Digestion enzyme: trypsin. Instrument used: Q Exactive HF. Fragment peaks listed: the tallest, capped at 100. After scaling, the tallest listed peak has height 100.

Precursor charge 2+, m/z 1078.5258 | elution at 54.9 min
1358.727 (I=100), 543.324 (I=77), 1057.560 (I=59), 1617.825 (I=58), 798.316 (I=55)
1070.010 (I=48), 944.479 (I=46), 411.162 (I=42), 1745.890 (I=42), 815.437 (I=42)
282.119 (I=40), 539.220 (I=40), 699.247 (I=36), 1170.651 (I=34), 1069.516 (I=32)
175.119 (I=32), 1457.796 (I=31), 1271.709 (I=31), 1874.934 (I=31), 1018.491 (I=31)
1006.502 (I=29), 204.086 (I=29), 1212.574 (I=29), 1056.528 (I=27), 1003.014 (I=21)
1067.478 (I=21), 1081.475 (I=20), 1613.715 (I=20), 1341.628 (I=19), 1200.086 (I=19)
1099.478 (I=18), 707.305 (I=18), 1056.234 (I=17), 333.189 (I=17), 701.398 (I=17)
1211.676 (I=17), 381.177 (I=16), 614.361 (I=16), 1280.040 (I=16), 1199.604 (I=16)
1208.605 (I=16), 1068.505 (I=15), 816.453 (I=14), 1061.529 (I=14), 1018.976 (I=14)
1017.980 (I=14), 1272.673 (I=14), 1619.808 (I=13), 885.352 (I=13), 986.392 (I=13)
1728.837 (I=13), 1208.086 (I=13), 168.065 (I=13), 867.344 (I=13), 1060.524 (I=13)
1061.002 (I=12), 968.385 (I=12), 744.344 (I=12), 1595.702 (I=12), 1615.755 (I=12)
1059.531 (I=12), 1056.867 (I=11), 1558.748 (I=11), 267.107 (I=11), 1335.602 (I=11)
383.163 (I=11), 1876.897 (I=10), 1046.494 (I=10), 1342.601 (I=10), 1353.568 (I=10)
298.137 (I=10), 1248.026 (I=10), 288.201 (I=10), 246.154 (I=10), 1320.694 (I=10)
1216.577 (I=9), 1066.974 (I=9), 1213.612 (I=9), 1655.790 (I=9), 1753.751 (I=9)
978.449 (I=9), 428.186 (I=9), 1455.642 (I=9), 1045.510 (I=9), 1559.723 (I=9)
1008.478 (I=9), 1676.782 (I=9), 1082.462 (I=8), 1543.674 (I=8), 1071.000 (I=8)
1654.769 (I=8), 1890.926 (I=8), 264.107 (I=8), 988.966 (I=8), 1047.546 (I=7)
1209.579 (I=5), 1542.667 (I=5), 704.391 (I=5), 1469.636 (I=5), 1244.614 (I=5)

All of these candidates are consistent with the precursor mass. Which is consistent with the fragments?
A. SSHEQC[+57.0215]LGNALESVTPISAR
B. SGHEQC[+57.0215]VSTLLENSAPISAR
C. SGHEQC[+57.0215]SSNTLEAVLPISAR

B: SGHEQC[+57.0215]VSTLLENSAPISAR.

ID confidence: 99%
Assigned peaks:
- y(1), 175.119
- y(2), 246.154
- b(3)-18, 264.107
- internal HE, 267.107
- b(3), 282.119
- y(3), 333.189
- b(4), 411.162
- b(5), 539.220
- y(5), 543.324
- y(6), 614.361
- b(6), 699.247
- y(7), 701.398
- b(7), 798.316
- y(8), 815.437
- b(8)-18, 867.344
- b(8), 885.352
- y(9), 944.479
- b(9)-18, 968.385
- b(9), 986.392
- y(18)^2, 1006.502
- y(10), 1057.560
- precursor-18^2, 1069.516
- precursor-17^2, 1070.010
- b(10)-18, 1081.475
- b(10)-17, 1082.462
- b(10), 1099.478
- y(11), 1170.651
- b(11), 1212.574
- y(12), 1271.709
- b(12), 1341.628
- y(13), 1358.727
- b(13), 1455.642
- y(14), 1457.796
- b(14), 1542.667
- b(14) iso1, 1543.674
- b(15)-18, 1595.702
- b(15), 1613.715
- y(15), 1617.825
- y(16)-17, 1728.837
- y(16), 1745.890
- y(17), 1874.934